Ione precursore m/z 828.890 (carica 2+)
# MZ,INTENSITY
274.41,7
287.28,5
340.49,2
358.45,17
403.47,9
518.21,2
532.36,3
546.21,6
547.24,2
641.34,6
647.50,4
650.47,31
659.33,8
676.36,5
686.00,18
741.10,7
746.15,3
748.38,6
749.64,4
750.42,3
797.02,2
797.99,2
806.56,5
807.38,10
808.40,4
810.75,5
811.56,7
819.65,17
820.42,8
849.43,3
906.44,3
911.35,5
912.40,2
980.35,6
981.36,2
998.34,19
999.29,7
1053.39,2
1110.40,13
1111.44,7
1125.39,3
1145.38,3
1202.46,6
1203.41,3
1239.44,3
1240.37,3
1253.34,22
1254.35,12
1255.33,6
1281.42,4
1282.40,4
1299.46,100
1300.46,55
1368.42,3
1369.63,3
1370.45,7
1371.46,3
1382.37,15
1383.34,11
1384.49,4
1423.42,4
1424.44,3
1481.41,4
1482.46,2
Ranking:
1. TGQAPGFSYTDANISK (high)
Elemental formula: C72H109N19O26
Theoretical neutral mass: 1655.7791 Da
Backbone bonds with an ion: 9 of 15
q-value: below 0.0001
Protein match: Cytochrome c domain-containing protein (BEMITA_LOCUS5035, A0A9P0EZR9)
Position in protein: 45-60
Taxon: Bemisia tabaci
Neutral mass: 1655.765 Da
Fragment assignments:
- 1299.46: y12
- 1300.46: y12 M+1
- 650.47: y12 2+
- 998.34: y9
- 686.00: y13 2+
- 819.65: parent-H2O 2+
- 358.45: b4
- 659.33: b7
- 999.29: y9 M+1
- 1370.45: y13
- 748.38: y7
- 980.35: y9-H2O
- 1202.46: y11
- 911.35: y8
- 1281.42: y12-H2O
- 1423.42: b14
- 1282.40: y12-H2O M+1
- 1371.46: y13 M+1
- 532.36: y5
- 1145.38: y10
- 746.15: b8
- 1125.39: b11
- 1424.44: b14 M+1
- 1203.41: y11 M+1
- 912.40: y8 M+1

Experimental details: Source species: Bemisia tabaci. Experimental condition: material: whole adult insects; medium: cotton seedlings. Enzyme: trypsin. Instrument | LTQ Orbitrap Velos. The fragment scans are low resolution (about ±0.5 m/z).